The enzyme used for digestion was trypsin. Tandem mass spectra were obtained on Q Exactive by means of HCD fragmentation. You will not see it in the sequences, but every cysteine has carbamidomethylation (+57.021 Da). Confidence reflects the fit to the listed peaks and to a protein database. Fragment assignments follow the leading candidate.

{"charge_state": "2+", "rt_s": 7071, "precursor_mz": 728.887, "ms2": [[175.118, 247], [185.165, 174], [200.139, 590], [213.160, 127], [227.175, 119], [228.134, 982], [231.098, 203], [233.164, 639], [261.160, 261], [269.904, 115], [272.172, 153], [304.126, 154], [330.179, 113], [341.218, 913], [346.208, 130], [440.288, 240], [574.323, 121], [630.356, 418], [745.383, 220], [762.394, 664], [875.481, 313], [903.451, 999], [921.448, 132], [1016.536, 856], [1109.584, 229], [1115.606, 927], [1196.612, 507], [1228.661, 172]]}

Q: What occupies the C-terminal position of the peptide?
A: It is lysine (K).

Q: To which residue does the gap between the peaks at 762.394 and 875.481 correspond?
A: Gap of 113.087 observed, consistent with residue mass 113.084 for leucine or isoleucine (L/I).

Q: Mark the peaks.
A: 346.208 = y3 +QAK, 574.323 = y5 +DI, 762.394 = y7 +ST, 875.481 = y8 +I, 1109.584 = y10 +SF, 1196.612 = y11 +S, 261.160 = b2 +IF, 200.139 = y2-H2O, 745.383 = y7-NH3, 330.179 = b3-H2O, 233.164 = a2

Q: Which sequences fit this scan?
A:
1) IFSSFISTDIQAK [very strong, 99%]